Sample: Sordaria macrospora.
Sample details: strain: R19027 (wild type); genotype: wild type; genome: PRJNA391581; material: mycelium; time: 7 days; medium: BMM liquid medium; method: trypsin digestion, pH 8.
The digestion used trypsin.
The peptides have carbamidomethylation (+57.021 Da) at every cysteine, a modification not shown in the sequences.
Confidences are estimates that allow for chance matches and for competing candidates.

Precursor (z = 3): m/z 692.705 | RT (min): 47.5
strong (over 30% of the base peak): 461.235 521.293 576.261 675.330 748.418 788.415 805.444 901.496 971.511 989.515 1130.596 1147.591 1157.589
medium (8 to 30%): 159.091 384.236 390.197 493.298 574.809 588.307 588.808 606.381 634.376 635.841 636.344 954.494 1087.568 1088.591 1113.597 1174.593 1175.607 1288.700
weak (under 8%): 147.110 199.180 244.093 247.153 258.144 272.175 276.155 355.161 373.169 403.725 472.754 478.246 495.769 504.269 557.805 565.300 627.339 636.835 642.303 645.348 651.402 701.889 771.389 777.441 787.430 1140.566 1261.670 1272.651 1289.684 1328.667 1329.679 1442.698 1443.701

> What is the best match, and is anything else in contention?
RLNHINGPSWLIVDANEK
Chance of being right: 0.99
Not ruled out: none

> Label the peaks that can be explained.
788.42 y7, 675.33 y6, 521.29 b4, 971.51 b9-H2O, 805.44 b7, 901.50 y8, 576.26 y5, 748.42 b6, 461.24 y4, 989.52 b9, 1157.59 b10-H2O, 1288.70 b11, 159.09 imm(W), 1175.61 b10, 634.38 b5, 636.34 y11²⁺, 390.20 y3, 1087.57 y9, 1174.59 y10, 493.30 a4, 588.31 b10²⁺, 606.38 a5, 384.24 b3, 635.84 b11-H2O²⁺, 373.17 y3-NH3, 147.11 y1, 276.16 y2, 258.14 y2-H2O, 1329.68 y12 M+1, 787.43 b7-H2O, 777.44 a7, 1328.67 y12, 504.27 b4-NH3, 627.34 y11-H2O²⁺, 244.09 internal NE, 771.39 y7-NH3

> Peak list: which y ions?
y1, y2, y3, y4, y5, y6, y7, y8, y9, y10, y11 and y12.

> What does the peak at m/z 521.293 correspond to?
The ion observed at m/z 521.293 is b4. It represents the first 4 residues (RLNH), charge 1+.

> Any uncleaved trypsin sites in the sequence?
Yes; the enzyme missed 1, after R1.